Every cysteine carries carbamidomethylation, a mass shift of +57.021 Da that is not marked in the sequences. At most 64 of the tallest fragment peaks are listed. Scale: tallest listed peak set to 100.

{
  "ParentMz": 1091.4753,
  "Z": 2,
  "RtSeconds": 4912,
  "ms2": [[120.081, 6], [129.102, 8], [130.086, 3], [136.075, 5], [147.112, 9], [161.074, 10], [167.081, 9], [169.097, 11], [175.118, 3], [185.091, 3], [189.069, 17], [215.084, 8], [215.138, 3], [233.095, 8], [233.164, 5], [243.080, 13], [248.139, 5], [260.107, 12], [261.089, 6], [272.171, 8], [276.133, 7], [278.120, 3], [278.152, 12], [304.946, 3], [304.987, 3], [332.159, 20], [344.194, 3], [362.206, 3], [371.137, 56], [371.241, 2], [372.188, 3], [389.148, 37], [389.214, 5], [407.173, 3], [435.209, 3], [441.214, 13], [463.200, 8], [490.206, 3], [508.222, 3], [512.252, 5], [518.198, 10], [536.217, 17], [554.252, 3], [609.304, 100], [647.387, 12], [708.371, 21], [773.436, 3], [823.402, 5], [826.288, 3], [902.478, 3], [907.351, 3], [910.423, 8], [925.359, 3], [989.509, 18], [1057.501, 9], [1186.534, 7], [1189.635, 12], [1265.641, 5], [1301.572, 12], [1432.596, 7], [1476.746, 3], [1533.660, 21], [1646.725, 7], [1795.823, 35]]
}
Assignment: EMQFITMDEFSDVPAYMK
Confidence: very strong, 99%
PTMs: none
Molecular formula: C97H144N20O31S3
Monoisotopic mass: 2180.9469 Da
Share of listed intensity explained: 72%
Cleavages seen: 16 of 17
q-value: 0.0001
Protein: SKA complex subunit 1 (Ska1, Q9CPV1)
Location: 135-152
Taxon: Mus musculus
Stretches of unproven order: E1-M2
Annotation: 147.11 y1, 278.15 y2, 441.21 y3, 512.25 y4, 609.30 y5, 708.37 y6, 823.40 y7, 910.42 y8, 1057.50 y9, 1186.53 y10, 1301.57 y11, 1432.60 y12, 1533.66 y13, 1646.73 y14, 261.09 b2, 389.15 b3, 536.22 b4, 129.10 y1-H2O, 130.09 y1-NH3, 243.08 b2-H2O, 371.14 b3-H2O, 518.20 b4-H2O, 233.10 a2, 508.22 a4, 169.10 internal PA, 215.14 internal IT, 248.14 internal QF-CO, 260.11 internal MQ, 276.13 internal QF, 332.16 internal PAY, 344.19 internal FIT-H2O, 362.21 internal FIT, 389.21 internal QFI, 407.17 internal MQF, 463.20 internal PAYM, 120.08 immonium F, 136.08 immonium Y

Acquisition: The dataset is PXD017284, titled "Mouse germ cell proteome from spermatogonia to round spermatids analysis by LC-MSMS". The sample analysed here came from Mus musculus. Sample details: material: male germ cells; fraction: fraction 2. The peptides come from proteins digested with trypsin. Acquisition: HCD on Q Exactive HF.